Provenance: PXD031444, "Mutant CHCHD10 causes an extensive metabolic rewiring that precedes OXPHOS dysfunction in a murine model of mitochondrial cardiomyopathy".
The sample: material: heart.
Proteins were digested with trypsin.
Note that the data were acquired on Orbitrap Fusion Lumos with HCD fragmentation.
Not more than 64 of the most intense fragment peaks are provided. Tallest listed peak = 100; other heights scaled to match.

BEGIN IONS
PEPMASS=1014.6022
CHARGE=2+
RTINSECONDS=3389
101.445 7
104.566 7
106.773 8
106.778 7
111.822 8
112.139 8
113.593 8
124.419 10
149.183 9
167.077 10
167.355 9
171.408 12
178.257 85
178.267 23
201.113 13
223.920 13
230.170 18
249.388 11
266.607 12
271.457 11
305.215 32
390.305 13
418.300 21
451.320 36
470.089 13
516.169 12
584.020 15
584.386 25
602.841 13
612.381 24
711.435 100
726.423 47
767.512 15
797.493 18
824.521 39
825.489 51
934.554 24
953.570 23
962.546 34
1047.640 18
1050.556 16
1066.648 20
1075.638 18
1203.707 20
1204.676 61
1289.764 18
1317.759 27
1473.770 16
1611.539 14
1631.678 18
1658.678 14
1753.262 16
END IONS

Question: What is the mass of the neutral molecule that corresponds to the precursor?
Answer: 2027.190 Da, found by subtracting 1.00728 from the m/z and multiplying the difference by 2.

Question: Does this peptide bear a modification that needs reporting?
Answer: Yes, it is modified: a TMTpro tag on the N-terminus and a TMTpro tag on K12.

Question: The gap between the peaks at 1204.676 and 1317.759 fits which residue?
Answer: It works out to 113.083, which fits leucine or isoleucine (L/I) (residue mass 113.084).

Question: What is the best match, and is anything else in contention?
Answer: [+304.2071]-IGHNVHLELPYK[+304.2071] [99%]

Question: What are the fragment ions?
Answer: 711.435 = y3, 1204.676 = b8, 825.489 = b5, 726.423 = b4, 824.521 = y4, 451.320 = y1, 962.546 = b6, 305.215 = tag ion, 1317.759 = b9, 584.386 = a3, 934.554 = a6, 612.381 = b3, 953.570 = y5, 418.300 = b1, 1203.707 = y7, 1066.648 = y6, 1047.640 = a7, 797.493 = a5, 1289.764 = a9, 1075.638 = b7, 602.841 = b8++, 390.305 = a1

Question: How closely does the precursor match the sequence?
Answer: Calculated m/z: 1014.5979; error: +4.2 ppm.

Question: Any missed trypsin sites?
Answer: Count: 0.

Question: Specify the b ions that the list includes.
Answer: b1, b3, b4, b5, b6, b7, b8 and b9.